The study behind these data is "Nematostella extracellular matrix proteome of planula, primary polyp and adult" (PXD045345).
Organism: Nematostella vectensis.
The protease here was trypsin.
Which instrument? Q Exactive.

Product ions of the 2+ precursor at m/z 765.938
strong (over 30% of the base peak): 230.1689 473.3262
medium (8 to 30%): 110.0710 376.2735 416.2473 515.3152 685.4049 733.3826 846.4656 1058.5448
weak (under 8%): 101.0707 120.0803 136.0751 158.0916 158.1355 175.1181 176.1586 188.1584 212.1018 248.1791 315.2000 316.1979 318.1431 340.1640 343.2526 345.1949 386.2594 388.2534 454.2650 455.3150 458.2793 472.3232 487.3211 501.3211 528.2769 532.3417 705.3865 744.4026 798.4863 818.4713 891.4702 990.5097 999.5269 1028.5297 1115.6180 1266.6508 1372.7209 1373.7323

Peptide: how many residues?
A total of 8 residues.

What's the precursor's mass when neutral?
1529.861 Da, from (m/z − 1.00728) × 2.

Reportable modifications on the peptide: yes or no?
Yes, the peptide carries a TMT 6/10/11-plex tag on the N-terminus, dioxidation on W3 and a TMT 6/10/11-plex tag on K8.

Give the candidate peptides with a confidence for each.
[TMT6plex]-WVW[Dioxidation]IPDPK[TMT6plex]
Chance of being right: 0.90

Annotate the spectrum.
tag ion	230.17
VW[Dioxidation] internal	318.14
y1	376.27
a1	388.25
b1	416.25
y2-H2O	455.32
y2	473.33
a2	487.32
b2	515.32
VW[Dioxidation]IP internal	528.28
y4	685.40
a3	705.39
b3	733.38
y5	798.49
a4	818.47
b4	846.47
y6-NH3	999.53
b6	1058.54
y7	1115.62

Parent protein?
Uncharacterized protein (NEMVEDRAFT_v1g93924, A7RUG0), residues 31 to 38 (not unique: other genes encoding it, 1).